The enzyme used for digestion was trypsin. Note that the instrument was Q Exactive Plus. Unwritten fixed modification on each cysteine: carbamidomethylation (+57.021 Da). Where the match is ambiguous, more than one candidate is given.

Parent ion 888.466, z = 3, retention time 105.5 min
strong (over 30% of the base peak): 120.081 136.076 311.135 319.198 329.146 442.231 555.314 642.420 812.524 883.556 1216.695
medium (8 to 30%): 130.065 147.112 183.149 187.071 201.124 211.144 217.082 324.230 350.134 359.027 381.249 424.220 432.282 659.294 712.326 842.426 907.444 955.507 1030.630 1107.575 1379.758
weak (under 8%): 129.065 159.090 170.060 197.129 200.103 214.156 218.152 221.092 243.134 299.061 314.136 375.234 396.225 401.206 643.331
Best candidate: EAQLITADIEEAYGEFAGLPIITAK (high, 99%)
Calculated mass: 2662.3742 Da | Matched intensity: 86% | Bonds covered: 15 of 24 | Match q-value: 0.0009 | Stretches of unproven order: E1-Q3, T6-D8, E10-A12, G14-E15, G18-L19, P20-I21
Peak annotations: y8 812.524, y6 642.420, immonium Y 136.076, immonium F 120.081, b3 329.146, b4 442.231, b3-H2O 311.135, y9 883.556, y3 319.198, b5 555.314, y12 1216.695, y4 432.282, b4-H2O 424.220, y10 1030.630, y1 147.112, int. LP 211.144, b8 842.426, int. YGE 350.134, int. AD 187.071, int. GLPI 381.249, int. LP-CO 183.149, y13 1379.758, int. LPI 324.230, y2-NH3 201.124, b9 955.507, int. IE 243.134, int. AG 129.065, int. AQ 200.103, int. YG 221.092, int. ITAD 401.206, y2 218.152